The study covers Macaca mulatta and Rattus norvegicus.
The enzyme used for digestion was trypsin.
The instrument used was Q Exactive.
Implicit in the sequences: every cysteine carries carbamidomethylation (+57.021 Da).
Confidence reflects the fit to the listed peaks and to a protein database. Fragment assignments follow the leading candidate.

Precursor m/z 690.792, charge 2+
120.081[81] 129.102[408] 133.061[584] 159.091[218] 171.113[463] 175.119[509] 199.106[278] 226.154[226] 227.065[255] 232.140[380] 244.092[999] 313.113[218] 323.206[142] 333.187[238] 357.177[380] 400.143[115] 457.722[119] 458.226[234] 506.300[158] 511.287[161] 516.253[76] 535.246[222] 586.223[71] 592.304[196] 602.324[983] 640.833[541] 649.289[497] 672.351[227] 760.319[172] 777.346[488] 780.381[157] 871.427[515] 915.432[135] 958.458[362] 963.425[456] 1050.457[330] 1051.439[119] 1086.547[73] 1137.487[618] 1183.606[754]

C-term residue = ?
R, that is, arginine.

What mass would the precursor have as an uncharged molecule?
The neutral mass is 1379.569 Da, from (m/z − 1.00728) × 2.

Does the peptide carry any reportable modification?
No reportable modification.

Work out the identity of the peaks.
175.119 is y1+ +R | 333.187 is y3+ +AS | 535.246 is y5+ +SD | 649.289 is y6+ +N | 777.346 is y7+ +Q | 963.425 is y8+ +W | 1050.457 is y9+ +S | 1137.487 is y10+ +S | 244.092 is b2+ +DQ | 760.319 is y7-NH3+ | 227.065 is b2-NH3+ | 313.113 is b3-H2O+ | 400.143 is b4-H2O+ | 586.223 is b5-H2O+ | 159.091 is imm W

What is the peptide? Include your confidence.
DQSSWQNSDASR, near certain

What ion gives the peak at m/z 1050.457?
At m/z 1050.457: y9+, corresponding to the last 9 residues (SWQNSDASR), charge 1+.